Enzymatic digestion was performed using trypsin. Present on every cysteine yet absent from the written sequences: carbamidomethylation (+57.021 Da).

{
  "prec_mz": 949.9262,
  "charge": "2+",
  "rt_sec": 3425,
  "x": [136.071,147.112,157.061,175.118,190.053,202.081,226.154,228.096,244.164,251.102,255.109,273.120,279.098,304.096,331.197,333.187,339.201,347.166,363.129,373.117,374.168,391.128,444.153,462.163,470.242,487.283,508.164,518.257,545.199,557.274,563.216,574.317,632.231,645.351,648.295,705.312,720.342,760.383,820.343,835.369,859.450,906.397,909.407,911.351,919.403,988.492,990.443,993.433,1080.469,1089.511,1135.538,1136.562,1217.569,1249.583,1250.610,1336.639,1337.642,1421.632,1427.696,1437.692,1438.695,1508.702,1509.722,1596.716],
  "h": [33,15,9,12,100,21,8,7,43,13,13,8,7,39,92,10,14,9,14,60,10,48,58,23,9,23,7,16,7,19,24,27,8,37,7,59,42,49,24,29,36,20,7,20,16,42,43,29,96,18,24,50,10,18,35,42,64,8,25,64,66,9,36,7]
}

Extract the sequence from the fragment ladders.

The precursor at m/z 949.9262 with charge 2+ has a neutral mass of 1897.838 Da.

The y-ion series, read from the C-terminus, with a start of 19.018 (water plus a proton):
y1 147.112: +128.094 = K
y2 244.164: +97.052 = P
y3 331.197: +87.033 = S
y ion 487.283: +156.086 = a gap that could be R, or G + V
y ion 574.317: +87.034 = S
y ion 645.351: +71.034 = A
y ion 760.383: +115.032 = D
y ion 859.450: +99.067 = V
y ion 988.492: +129.042 = E
y ion 1336.639: +348.147 = a gap of unknown composition
y ion 1437.692: +101.053 = T
Delta (MH+ - last y): 461.15 = a gap of unknown composition

b ladder from the N-terminus, baseline proton = 1.007:
b1 190.053: +189.046 = M(+15.99) with the terminal +42.01
b2 304.096: +114.043 = N
b3 391.128: +87.032 = S
b4 462.163: +71.035 = A
b5 563.216: +101.053 = T
b ion 911.351: +348.135 = a gap of unknown composition

These singly charged ions give only part of the sequence: [Acetyl]-M[Oxidation]NSAT[gap 348.135]EVDAS[gap 156.086]SPK.

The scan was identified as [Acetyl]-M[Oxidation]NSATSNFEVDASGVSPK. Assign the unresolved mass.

The gap of 348.135 is SNF, calculated 348.143.
The gap of 156.086 is GV, calculated 156.090.
The peptide's calculated mass is 1897.836 Da.

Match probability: 99%
Ions assigned:
147.112 y1
190.053 b1
202.081 NS internal
226.154 y2-H2O
244.164 y2
255.109 NSA-H2O internal
273.120 NSA internal
304.096 b2
331.197 y3
363.129 a3
373.117 b3-H2O
374.168 NSAT internal
391.128 b3
444.153 b4-H2O
462.163 b4
487.283 y5
545.199 b5-H2O
563.216 b5
574.317 y6
632.231 b6-H2O
645.351 y7
760.383 y8
859.450 y9
911.351 b8
988.492 y10
1249.583 y12
1336.639 y13
1337.642 y13 isotope
1437.692 y14
1438.695 y14 isotope
1508.702 y15